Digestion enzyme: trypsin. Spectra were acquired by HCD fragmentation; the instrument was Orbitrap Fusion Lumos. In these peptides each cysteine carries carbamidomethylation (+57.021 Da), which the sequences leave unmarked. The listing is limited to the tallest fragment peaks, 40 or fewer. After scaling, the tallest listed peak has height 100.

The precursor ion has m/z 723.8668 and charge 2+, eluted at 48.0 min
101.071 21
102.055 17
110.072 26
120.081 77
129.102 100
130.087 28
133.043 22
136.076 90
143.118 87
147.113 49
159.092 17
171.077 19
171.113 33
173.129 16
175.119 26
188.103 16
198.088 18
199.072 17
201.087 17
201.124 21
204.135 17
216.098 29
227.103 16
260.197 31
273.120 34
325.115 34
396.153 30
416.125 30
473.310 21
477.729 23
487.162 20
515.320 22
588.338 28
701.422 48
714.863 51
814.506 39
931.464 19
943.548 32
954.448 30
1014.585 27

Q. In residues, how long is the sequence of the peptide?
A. Residues: 13.

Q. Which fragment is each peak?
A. y1 = 147.113, y2 = 260.197, y4 = 473.310, y5 = 588.338, y6 = 701.422, y7 = 814.506, y8 = 943.548, y9 = 1014.585, b2 = 216.098, b3 = 273.120, y1-H2O = 129.102, y1-NH3 = 130.087, b2-H2O = 198.088, b2-NH3 = 199.072, b4-NH3 = 416.125, b5-NH3 = 487.162, a1 = 101.071, a2 = 188.103, precursor-H2O^2+ = 714.863, internal AE = 201.087, immonium E = 102.055, immonium C(cam) = 133.043

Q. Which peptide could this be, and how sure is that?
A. QSGCAEILDNVIK, probability 99%

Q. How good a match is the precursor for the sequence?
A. Referenced to the computed m/z of 723.8665, the error is +0.4 ppm.

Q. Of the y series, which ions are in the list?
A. y1, y2, y4, y5, y6, y7, y8 and y9.